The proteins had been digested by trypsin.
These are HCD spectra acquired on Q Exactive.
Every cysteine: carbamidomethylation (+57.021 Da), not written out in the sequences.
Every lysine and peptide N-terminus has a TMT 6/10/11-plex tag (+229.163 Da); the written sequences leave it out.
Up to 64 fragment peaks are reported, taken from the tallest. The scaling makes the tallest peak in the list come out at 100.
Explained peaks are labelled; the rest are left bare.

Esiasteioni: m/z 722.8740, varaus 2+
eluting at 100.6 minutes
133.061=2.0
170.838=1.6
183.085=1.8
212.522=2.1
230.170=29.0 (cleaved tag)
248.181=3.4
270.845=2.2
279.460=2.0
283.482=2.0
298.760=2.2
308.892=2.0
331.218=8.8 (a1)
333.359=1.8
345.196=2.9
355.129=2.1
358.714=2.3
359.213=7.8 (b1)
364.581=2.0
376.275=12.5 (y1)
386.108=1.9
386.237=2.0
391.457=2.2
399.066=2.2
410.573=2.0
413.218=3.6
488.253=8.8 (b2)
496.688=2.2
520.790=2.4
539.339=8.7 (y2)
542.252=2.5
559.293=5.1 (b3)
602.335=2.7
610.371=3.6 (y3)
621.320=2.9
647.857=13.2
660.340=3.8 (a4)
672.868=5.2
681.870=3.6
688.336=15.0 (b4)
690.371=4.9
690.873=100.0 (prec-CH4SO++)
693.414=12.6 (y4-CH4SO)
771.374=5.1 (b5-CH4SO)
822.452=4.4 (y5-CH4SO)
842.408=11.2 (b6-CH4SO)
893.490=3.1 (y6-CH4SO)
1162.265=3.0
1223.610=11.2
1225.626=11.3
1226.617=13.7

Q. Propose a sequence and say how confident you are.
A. EEAEM[Oxidation]AYK (confident, 99%)

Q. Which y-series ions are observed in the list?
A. y1, y2 and y3.

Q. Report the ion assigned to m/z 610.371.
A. m/z 610.371 is due to y3, that is, the last 3 residues (AYK), charge 1+.

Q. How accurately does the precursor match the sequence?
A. The error is +0.9 ppm, given a calculated m/z of 722.8733.

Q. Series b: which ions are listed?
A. b1, b2, b3 and b4.